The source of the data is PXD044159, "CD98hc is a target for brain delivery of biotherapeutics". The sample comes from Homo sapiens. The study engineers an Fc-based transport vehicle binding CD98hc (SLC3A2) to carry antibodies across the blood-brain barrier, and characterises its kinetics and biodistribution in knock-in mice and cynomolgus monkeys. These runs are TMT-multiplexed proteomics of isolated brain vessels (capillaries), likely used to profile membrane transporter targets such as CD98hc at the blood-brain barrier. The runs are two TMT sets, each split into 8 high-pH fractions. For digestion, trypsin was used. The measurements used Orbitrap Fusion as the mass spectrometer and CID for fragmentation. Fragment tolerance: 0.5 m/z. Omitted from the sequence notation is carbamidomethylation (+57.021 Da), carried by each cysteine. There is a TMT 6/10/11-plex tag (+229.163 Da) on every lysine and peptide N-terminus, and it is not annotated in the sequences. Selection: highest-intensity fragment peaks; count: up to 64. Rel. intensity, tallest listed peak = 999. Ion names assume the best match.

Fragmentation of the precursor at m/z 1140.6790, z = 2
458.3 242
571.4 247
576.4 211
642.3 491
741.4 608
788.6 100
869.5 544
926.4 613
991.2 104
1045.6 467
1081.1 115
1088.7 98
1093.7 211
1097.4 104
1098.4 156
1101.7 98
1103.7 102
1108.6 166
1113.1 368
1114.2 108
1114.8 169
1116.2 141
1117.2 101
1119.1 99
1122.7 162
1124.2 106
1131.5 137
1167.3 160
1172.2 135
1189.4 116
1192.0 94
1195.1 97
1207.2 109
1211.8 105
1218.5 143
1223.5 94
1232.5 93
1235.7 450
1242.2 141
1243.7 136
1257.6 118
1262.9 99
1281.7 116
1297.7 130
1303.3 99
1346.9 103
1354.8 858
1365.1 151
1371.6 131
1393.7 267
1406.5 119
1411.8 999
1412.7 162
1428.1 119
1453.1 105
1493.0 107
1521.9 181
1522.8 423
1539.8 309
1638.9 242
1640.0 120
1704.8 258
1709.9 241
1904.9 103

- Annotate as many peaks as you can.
  576.4  y3 +SIK
788.6  y5 +LV
1045.6  y8 +GTV
1257.6  y10 +PD
1354.8  y11 +P
1411.8  y12 +G
1539.8  y13 +Q
1638.9  y14 +V
1709.9  y15 +A
458.3  b2 +EV
571.4  b3 +I
642.3  b4 +A
741.4  b5 +V
869.5  b6 +Q
926.4  b7 +G
1235.7  b10 +PPD
1393.7  b12 +GT
1704.8  b15 +VLV
1522.8  y13-17
1218.5  b10-17
1131.5  prec-18^2
1412.7  y12 M+1
1640.0  y14 M+1

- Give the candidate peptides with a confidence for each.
  EVIAVQGPPDGTVLVSIK (99%)